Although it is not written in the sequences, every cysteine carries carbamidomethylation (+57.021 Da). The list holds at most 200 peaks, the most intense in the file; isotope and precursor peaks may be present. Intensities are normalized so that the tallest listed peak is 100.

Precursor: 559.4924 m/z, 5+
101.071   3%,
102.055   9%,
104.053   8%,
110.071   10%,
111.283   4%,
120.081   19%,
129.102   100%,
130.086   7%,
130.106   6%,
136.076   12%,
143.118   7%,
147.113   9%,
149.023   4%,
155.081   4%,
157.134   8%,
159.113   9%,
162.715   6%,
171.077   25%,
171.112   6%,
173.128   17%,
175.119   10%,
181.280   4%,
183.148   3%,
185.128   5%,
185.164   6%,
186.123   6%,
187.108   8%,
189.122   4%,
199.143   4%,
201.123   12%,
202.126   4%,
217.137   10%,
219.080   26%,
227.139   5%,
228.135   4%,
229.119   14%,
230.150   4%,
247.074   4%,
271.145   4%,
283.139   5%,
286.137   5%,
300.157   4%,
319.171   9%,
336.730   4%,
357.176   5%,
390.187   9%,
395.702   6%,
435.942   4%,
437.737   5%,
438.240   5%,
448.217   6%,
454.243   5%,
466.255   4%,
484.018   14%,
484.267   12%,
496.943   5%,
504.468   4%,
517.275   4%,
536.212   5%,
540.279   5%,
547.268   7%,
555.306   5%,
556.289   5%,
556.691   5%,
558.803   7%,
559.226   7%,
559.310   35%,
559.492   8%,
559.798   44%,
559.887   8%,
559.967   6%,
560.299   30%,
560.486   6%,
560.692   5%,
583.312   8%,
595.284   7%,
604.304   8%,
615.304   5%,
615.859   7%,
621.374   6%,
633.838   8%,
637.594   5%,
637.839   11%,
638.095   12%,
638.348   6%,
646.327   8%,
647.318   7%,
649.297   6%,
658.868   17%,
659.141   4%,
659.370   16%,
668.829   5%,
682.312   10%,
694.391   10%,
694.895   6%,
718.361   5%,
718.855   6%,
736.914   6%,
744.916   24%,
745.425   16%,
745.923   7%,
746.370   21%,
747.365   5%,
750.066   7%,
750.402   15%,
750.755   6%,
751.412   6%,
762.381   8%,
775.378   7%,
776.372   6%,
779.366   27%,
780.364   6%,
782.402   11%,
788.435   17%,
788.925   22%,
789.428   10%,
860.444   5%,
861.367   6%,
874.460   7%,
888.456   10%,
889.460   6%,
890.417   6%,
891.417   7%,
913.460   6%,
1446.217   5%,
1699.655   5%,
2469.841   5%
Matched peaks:
y1 175.119
y3 319.171
y4 448.217
y5 595.284
y6 682.312
y7 779.366
y7^2 390.187
y8^2 454.243
y10^2 540.279
y11^2 604.304
y12^2 668.829
y13^2 718.361
y14^2 782.402
y16^2 874.460
y16^3 583.312
y21^3 750.066
b2 247.074
b8 861.367
a2 219.080
prec^5 559.492
int(LDG) 286.137
int(VEQ) 357.176
Imm-Q 101.071
Imm-E 102.055
Imm-M 104.053
Imm-F 120.081
y21^3+i 750.402
y7+i 780.364
Plausible peptides:
#1 DMNGKSLDGKAIKVEQATKPSFESGR (confidence 0.99)
Theoretical neutral mass: 2792.4127 Da | Error: +4.6 ppm | Matched intensity: 21% | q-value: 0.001 | Protein's organism: Homo sapiens | Stretches of unproven order: D1-M2, N3-K5, S6-D8, G9-K10, A11-I12, A17-T18, S24-G25

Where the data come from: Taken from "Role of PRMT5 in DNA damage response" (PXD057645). The material is from Homo sapiens. Protein reduced with 5 mM TCEP, alkylated with 50 mM iodoacetamide, trypsin digested (1:50, 16 h, 37 °C), C18 desalted, resuspended in 2% acetonitrile/0.1% formic acid; LC-MS/MS on Orbitrap Exploris 240. The proteins were cleaved with trypsin. Acquisition details: instrument Orbitrap Exploris 240, fragmentation HCD.